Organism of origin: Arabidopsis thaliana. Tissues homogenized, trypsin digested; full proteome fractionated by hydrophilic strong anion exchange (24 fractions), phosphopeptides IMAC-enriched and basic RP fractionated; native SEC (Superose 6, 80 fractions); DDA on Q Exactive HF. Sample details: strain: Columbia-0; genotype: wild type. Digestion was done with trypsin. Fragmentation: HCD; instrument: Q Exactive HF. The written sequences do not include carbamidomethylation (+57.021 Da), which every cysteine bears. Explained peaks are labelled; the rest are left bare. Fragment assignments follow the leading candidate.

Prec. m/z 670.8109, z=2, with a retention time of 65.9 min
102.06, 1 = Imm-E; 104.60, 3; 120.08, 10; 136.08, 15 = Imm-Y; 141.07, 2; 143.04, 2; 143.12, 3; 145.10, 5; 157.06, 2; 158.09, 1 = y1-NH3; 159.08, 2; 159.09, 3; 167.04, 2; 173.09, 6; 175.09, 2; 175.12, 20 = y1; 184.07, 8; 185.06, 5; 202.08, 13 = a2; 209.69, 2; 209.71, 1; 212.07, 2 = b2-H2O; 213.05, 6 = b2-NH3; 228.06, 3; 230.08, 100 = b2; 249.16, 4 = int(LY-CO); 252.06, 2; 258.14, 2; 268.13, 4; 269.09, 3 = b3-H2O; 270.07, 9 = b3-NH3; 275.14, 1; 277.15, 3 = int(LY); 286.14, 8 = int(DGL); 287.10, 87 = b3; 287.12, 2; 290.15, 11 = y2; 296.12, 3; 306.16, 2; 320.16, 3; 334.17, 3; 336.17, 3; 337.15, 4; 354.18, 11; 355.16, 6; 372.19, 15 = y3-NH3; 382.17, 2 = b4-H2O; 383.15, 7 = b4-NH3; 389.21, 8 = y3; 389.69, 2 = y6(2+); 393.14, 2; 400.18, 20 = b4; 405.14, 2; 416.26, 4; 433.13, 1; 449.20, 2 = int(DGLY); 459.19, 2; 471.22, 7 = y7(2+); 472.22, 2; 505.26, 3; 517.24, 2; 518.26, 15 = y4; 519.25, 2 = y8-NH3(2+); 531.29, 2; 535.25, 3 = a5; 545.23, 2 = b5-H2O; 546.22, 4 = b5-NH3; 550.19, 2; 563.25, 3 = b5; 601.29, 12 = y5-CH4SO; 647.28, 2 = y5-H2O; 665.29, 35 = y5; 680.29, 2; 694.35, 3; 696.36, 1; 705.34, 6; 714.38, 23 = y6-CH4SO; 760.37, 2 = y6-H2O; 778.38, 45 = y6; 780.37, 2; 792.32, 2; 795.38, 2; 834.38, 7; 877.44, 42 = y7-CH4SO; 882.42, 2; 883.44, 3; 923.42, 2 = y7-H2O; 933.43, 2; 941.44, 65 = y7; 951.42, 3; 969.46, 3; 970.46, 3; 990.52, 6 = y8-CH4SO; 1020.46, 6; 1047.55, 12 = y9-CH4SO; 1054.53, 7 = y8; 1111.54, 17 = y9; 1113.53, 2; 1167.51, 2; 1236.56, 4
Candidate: NDGLYLM(+15.99)EVDR, almost certain
Modified residues: oxidation on M7 | Calculated monoisotopic mass: 1339.6078 Da | Precursor mass error: -0.4 ppm | Share of listed intensity explained: 78% | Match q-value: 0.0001 | Residues whose order the peaks leave open: N1-D2